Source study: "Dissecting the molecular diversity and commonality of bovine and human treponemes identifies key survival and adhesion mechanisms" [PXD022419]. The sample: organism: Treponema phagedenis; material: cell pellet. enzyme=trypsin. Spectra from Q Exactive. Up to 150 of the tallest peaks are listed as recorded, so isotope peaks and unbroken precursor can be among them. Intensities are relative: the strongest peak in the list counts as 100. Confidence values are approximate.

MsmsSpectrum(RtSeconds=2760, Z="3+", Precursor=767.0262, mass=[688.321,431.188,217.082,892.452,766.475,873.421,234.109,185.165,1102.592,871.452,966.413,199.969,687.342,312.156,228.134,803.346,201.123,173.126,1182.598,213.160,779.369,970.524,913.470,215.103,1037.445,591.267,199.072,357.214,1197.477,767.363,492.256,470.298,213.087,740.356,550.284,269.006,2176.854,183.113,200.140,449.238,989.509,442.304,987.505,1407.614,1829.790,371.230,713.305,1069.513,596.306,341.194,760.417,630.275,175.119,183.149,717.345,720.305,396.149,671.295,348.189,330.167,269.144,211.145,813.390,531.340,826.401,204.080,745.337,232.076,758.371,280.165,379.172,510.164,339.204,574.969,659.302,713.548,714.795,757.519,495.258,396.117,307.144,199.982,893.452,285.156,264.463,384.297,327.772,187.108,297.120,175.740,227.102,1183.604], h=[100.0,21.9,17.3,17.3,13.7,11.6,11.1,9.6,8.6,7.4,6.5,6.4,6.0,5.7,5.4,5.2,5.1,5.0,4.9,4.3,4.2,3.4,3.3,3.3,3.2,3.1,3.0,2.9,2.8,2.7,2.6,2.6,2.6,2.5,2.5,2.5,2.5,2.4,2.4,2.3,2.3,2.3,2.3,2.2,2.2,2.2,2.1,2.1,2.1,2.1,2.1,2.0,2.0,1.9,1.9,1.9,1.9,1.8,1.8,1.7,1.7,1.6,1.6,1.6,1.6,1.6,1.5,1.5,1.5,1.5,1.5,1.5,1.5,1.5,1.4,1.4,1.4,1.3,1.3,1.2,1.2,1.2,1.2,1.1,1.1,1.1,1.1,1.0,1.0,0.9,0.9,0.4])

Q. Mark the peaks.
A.
a2: 173.126
y1: 175.119
b2-H2O: 183.113
internal-LP-CO: 183.149
internal-SE-H2O: 199.072
b2: 201.123
internal-C[Carbamidomethyl]A-CO: 204.080
internal-LP: 211.145
internal-DP: 213.087
internal-SE: 217.082
internal-C[Carbamidomethyl]A: 232.076
b3-H2O: 312.156
b3: 330.167
internal-PSHG: 379.172
internal-PSHGL: 492.256
b10^2: 495.258
internal-C[Carbamidomethyl]AYD: 510.164
y6: 591.267
y7-NH3: 671.295
y7: 688.321
internal-PIC[Carbamidomethyl]AYD: 720.305
b8: 779.369
y8: 803.346
b9: 892.452
b9 iso1: 893.452
y9: 966.413
b10: 989.509
y10: 1037.445
b11: 1102.592
y11: 1197.477
y13: 1407.614

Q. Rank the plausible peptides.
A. LSEAPSHGLPIC[Carbamidomethyl]AYDPGC[Carbamidomethyl]AGAR 99%

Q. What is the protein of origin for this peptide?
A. Protein Soj homolog (TPHV1_510037, A0A0B7H162, Treponema phagedenis), residues 237 to 258 (not unique: other genes encoding it, 1).

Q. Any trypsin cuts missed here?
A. It has none.